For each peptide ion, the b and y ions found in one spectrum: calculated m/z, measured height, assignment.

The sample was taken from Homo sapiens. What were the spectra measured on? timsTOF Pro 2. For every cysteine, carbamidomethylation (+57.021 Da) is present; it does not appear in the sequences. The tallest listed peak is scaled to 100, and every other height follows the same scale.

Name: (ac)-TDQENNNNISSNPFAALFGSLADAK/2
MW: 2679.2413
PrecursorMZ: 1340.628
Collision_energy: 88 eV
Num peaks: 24
218.150 51 y2
333.177 90 y3
387.151 85 b3
516.194 72 b4
517.298 100 y5
604.330 67 y6
630.237 30 b5
661.352 23 y7
744.279 77 b6
808.420 68 y8
858.322 43 b7
921.504 78 y9
972.365 44 b8
992.541 51 y10
1063.578 34 y11
1085.449 38 b9
1172.481 82 b10
1307.699 30 y13
1421.742 27 y14
1470.609 37 b13
1595.806 28 y16
1759.752 14 b16
1822.933 56 y18
1936.976 11 y19

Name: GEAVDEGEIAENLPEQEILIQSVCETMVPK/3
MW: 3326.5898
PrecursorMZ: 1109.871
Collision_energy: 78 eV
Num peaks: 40
187.071 15 b2
244.166 100 y2
258.108 94 b3
343.234 24 y3
357.177 23 b4
472.204 38 b5
474.274 36 y4
482.236 29 y8²⁺
575.322 27 y5
589.781 25 y10²⁺
601.246 49 b6
646.323 25 y11²⁺
658.268 42 b7
702.865 27 y12²⁺
704.365 36 y6
787.310 66 b8
864.395 97 y7
900.395 47 b9
952.479 19 y16²⁺
963.464 26 y8
971.432 54 b10
1001.005 24 y17²⁺
1050.496 35 y9
1057.547 24 y18²⁺
1100.474 18 b11
1178.554 35 y10
1214.517 24 b12
1214.609 18 y21²⁺
1291.638 39 y11
1327.601 38 b13
1404.723 35 y12
1424.654 32 b14
1428.704 19 y25²⁺
1517.807 8 y13
1553.697 24 b15
1646.849 11 y14
1681.755 10 b16
1810.798 29 b17
1903.950 3 y16
1923.882 15 b18

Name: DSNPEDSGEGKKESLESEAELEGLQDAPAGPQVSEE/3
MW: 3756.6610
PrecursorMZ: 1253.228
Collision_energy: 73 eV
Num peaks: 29
317.109 58 b3
364.135 100 y3
463.203 73 y4
543.205 75 b5
591.262 55 y5
658.231 71 b6
687.294 71 b13²⁺
688.315 81 y6
745.263 67 b7
745.336 59 y7
816.373 75 y8
895.390 89 b17²⁺
913.426 56 y9
931.328 99 b9
984.463 100 y10
1099.490 66 y11
1116.493 70 b21²⁺
1181.014 12 b22²⁺
1321.619 25 y25²⁺
1340.633 25 y13
1397.654 45 y14
1414.178 32 y27²⁺
1423.128 99 b27²⁺
1507.173 71 b29²⁺
1573.698 69 b15
1584.210 40 b31²⁺
1639.781 47 y16
1648.240 81 b32²⁺
1697.774 64 b33²⁺

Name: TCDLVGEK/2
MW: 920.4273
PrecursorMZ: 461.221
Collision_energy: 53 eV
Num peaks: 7
333.177 100 y3
377.113 62 b3
432.245 49 y4
545.329 50 y5
589.265 61 b5
660.356 80 y6
820.387 75 y7

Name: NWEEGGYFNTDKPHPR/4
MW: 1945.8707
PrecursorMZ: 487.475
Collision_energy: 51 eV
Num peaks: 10
175.119 42 y1
272.172 100 y2
301.130 38 b2
409.231 36 y3
430.172 40 b3
506.283 54 y4
634.378 46 y5
749.405 17 y6
850.453 5 y7
1111.564 22 y9

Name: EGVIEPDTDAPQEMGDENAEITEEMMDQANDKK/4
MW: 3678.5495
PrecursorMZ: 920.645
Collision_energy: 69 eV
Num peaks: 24
275.208 22 y2
286.140 79 b3
390.235 39 y3
399.224 100 b4
528.266 45 b5
575.315 74 y5
605.266 47 y10²⁺
703.373 59 y6
720.311 47 y12²⁺
776.853 34 y13²⁺
818.400 29 y7
949.441 49 y8
1027.458 71 b10
1080.481 45 y9
1084.460 66 y19²⁺
1149.980 59 y20²⁺
1209.524 56 y10
1214.501 20 y21²⁺
1252.569 25 b12
1338.566 8 y11
1381.612 41 b13
1439.614 24 y12
1552.698 28 y13
1681.741 8 y14

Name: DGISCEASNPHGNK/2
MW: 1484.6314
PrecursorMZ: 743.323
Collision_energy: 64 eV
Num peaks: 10
318.177 78 y3
455.236 97 y4
552.289 77 y5
666.332 18 y6
733.282 37 b7
824.401 100 y8
953.444 83 y9
1113.474 72 y10
1200.506 40 y11
1339.533 63 b13

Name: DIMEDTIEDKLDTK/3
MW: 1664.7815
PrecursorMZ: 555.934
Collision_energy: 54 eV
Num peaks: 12
229.118 72 b2
248.160 51 y2
363.187 82 y3
476.271 90 y4
604.366 61 y5
719.343 61 y12²⁺
719.393 100 y6
848.436 61 y7
961.520 59 y8
1062.568 20 y9
1177.595 49 y10
1306.637 10 y11

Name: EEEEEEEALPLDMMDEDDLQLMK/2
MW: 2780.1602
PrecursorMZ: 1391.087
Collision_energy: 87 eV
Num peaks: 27
259.092 42 b2
278.153 20 y2
388.135 100 b3
391.237 37 y3
517.178 49 b4
519.296 26 y4
632.380 33 y5
646.220 35 b5
747.407 39 y6
775.263 36 b6
862.434 19 y7
904.305 26 b7
975.343 47 b8
991.477 17 y8
1088.427 100 b9
1106.503 22 y9
1185.479 25 b10
1237.544 39 y10
1298.563 28 b11
1368.584 33 y11
1483.611 13 y12
1544.631 15 b13
1596.695 10 y13
1675.671 10 b14
1693.748 51 y14
1806.832 5 y15
1877.869 4 y16

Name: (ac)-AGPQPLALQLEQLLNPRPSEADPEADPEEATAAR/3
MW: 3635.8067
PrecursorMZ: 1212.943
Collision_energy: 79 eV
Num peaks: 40
268.129 49 b3
317.193 15 y3
396.188 56 b4
418.241 16 y4
422.712 26 y8²⁺
489.278 21 y5
493.241 12 b5
606.325 28 b6
618.321 22 y6
628.791 34 y12²⁺
677.362 20 b7
747.363 17 y7
790.446 19 b8
844.416 100 y8
918.504 15 b9
959.443 15 y9
1004.964 4 y19²⁺
1030.480 16 y10
1031.588 20 b10
1033.573 10 b19²⁺
1061.985 27 y20²⁺
1118.527 19 y21²⁺
1159.523 10 y11
1160.631 14 b11
1175.069 10 y22²⁺
1239.099 18 y23²⁺
1239.653 10 b23²⁺
1256.575 7 y12
1303.620 28 y24²⁺
1360.162 34 y25²⁺
1371.602 23 y13
1401.774 11 b13
1424.191 24 y26²⁺
1480.733 41 y27²⁺
1514.858 13 b14
1516.252 12 y28²⁺
1572.794 19 y29²⁺
1621.320 34 y30²⁺
1725.953 15 b16
1755.767 26 y17

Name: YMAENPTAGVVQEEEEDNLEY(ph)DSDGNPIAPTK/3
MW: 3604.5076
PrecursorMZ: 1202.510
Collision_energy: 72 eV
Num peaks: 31
248.160 23 y2
295.111 24 b2
345.213 100 y3
366.148 21 b3
416.250 45 y4
495.191 20 b4
529.334 35 y5
609.234 14 b5
626.387 93 y6
797.452 23 y8
800.351 15 y14²⁺
807.334 24 b7
878.371 43 b8
935.393 21 b9
979.407 19 y17²⁺
999.511 20 y10
1034.461 40 b10
1114.537 31 y11
1133.530 15 b11
1172.971 21 y20²⁺
1261.588 24 b12
1357.567 37 y12
1400.098 26 y25²⁺
1450.621 24 y26²⁺
1486.610 15 y13
1519.673 11 b14
1599.694 34 y14
1620.691 17 y29²⁺
1648.716 14 b15
1713.737 18 y15
1777.759 22 b16

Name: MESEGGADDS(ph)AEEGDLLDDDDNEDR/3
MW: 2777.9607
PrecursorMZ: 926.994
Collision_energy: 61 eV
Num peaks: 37
175.119 23 y1
261.090 25 b2
290.146 29 y2
348.122 12 b3
419.188 12 y3
477.165 10 b4
497.173 9 y8²⁺
533.231 39 y4
534.186 10 b5
553.715 9 y9²⁺
591.208 7 b6
610.257 11 y10²⁺
648.258 47 y5
662.245 23 b7
696.281 11 y12²⁺
760.803 12 y13²⁺
763.285 44 y6
777.272 11 b8
825.324 13 y14²⁺
878.312 46 y7
892.299 13 b9
944.342 4 y16²⁺
993.339 100 y8
1059.297 10 b10
1059.369 9 y18²⁺
1106.423 54 y9
1130.334 4 b11
1219.507 11 y10
1259.377 16 b12
1334.534 6 y11
1388.420 15 b13
1391.556 13 y12
1445.441 8 b14
1520.598 3 y13
1560.468 15 b15
1673.552 10 b16
1786.636 4 b17

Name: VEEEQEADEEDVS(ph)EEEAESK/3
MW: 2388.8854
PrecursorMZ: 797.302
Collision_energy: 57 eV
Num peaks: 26
229.118 72 b2
234.145 47 y2
358.161 68 b3
363.187 68 y3
434.225 98 y4
487.203 63 b4
544.213 50 y9²⁺
563.267 100 y5
615.262 78 b5
666.248 88 y11²⁺
692.310 48 y6
730.769 58 y12²⁺
744.305 81 b6
815.342 86 b7
821.352 58 y7
930.369 46 b8
988.351 55 y8
1059.411 34 b9
1087.419 26 y9
1188.454 24 b10
1202.446 45 y10
1303.481 46 b11
1331.489 25 y11
1460.531 53 y12
1575.558 65 y13
1956.675 8 b16